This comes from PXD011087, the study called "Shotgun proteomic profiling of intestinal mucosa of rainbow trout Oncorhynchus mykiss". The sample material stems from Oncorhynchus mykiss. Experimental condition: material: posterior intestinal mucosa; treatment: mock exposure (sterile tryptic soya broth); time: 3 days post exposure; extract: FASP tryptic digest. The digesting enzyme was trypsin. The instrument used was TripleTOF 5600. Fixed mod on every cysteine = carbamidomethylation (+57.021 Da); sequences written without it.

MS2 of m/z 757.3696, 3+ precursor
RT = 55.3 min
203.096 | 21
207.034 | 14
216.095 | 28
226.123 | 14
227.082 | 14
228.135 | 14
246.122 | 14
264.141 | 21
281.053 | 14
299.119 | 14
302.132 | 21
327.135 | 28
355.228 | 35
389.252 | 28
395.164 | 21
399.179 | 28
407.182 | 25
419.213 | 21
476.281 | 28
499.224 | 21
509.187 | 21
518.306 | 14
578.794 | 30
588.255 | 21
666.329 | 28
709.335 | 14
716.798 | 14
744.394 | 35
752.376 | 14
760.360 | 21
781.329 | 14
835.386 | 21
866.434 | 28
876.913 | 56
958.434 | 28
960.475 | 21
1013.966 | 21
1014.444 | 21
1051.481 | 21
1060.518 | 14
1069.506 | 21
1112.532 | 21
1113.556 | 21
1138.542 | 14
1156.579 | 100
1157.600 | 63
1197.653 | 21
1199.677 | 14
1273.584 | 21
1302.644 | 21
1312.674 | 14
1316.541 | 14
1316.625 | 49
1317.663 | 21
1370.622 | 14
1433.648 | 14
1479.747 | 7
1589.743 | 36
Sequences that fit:
1. ILQYYATTCPVTDHMSTIR (confidence 0.99)
Modified residues: only the fixed ones
Precursor error: -0.1 ppm
Share of listed intensity explained: 36%
Bonds covered: 10 of 18
Residues whose order the peaks leave open: I1-Q3, A6-T7, P10-V11, T12-D13, H14-M15, T17-R19
Ion assignments: [(355.228, "b3"), (389.252, "y3"), (476.281, "y4"), (518.306, "b4"), (578.794, "y10++"), (709.335, "y12++"), (744.394, "y6"), (876.913, "y15++"), (958.434, "y16++"), (960.475, "y8"), (1013.966, "y17-NH3++"), (1156.579, "y10"), (1316.625, "y11"), (1589.743, "y14")]